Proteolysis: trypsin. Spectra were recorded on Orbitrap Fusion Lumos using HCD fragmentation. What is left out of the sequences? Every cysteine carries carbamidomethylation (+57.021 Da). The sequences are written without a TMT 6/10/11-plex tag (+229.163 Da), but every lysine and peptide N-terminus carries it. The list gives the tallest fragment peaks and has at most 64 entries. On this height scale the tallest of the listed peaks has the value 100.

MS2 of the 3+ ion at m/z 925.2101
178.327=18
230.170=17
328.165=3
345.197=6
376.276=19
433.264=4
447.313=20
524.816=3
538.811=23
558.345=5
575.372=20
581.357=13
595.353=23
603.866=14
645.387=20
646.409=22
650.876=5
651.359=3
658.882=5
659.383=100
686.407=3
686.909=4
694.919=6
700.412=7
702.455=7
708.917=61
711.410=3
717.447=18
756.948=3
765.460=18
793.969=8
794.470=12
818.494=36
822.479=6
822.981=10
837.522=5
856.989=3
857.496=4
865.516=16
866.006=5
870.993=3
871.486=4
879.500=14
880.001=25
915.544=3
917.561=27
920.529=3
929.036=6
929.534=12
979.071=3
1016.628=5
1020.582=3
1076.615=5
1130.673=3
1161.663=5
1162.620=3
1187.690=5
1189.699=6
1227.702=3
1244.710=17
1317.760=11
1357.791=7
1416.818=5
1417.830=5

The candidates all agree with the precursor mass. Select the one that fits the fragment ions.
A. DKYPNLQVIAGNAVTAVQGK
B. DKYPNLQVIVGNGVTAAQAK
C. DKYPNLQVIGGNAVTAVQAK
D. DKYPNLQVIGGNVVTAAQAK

Best fit: D
Matched ions (b and y): 16 for A, 23 for B, 24 for C and 29 for D.

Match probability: 0.99
Ions assigned:
| m/z | ion |
|---|---|
| 230.170 | whole tag |
| 345.197 | b1 |
| 376.276 | y1 |
| 433.264 | b3(2+) |
| 447.313 | y2 |
| 538.811 | b5(2+) |
| 558.345 | y3-NH3 |
| 575.372 | y3 |
| 595.353 | b6(2+) |
| 646.409 | y4 |
| 659.383 | b7(2+) |
| 702.455 | b2 |
| 708.917 | b8(2+) |
| 717.447 | y5 |
| 756.948 | b9-NH3(2+) |
| 765.460 | b9(2+) |
| 793.969 | b10(2+) |
| 794.470 | b10(2+)+i |
| 818.494 | y6 |
| 822.479 | b11(2+) |
| 822.981 | b11(2+)+i |
| 837.522 | a3 |
| 865.516 | b3 |
| 870.993 | b12-NH3(2+) |
| 879.500 | b12(2+) |
| 880.001 | b12(2+)+i |
| 917.561 | y7 |
| 920.529 | b13-NH3(2+) |
| 929.036 | b13(2+) |
| 929.534 | b13(2+)+i |
| 1016.628 | y8 |
| 1020.582 | b15-NH3(2+) |
| 1076.615 | b5 |
| 1130.673 | y9 |
| 1187.690 | y10 |
| 1189.699 | b6 |
| 1244.710 | y11 |
| 1317.760 | b7 |
| 1357.791 | y12 |
| 1416.818 | b8 |
| 1417.830 | b8+i |